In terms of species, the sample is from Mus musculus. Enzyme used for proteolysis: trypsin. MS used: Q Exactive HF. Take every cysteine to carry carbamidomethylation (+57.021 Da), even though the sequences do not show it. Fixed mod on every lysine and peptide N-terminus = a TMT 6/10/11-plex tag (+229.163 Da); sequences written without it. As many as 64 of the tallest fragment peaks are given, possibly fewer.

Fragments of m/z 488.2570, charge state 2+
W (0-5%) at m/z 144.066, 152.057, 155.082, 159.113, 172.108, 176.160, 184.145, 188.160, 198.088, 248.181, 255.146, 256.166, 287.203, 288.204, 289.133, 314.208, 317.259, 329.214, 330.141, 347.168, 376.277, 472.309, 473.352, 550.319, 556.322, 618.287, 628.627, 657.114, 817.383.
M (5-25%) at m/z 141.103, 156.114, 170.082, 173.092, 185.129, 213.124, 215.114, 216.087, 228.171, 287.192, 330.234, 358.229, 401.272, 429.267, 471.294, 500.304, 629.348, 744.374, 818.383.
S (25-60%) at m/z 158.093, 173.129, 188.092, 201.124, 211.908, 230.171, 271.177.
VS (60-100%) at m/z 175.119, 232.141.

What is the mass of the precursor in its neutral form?
Subtract 1.00728 from the m/z and multiply the result by 2: 974.499 Da.

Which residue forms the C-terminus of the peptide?
It is arginine (R).

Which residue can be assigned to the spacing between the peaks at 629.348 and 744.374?
gap=115.026; residue=aspartate (D); residue mass=115.027

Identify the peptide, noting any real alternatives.
GAAAEDGR
Chance of being right: 99%
Lower-ranked matches: n/a

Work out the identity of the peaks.
158.093 is y1-NH3; 175.119 is y1; 215.114 is y2-NH3; 230.171 is cleaved tag; 232.141 is y2; 287.192 is b1; 330.141 is y3-NH3; 330.234 is a2; 347.168 is y3; 358.229 is b2; 401.272 is a3; 429.267 is b3; 472.309 is a4; 500.304 is b4; 618.287 is y6; 629.348 is b5; 744.374 is b6

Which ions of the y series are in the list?
y1, y2, y3 and y6.

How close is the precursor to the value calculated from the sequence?
The m/z should be 488.2565 in theory, so the error is +1.1 ppm.

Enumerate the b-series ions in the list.
b1, b2, b3, b4, b5 and b6.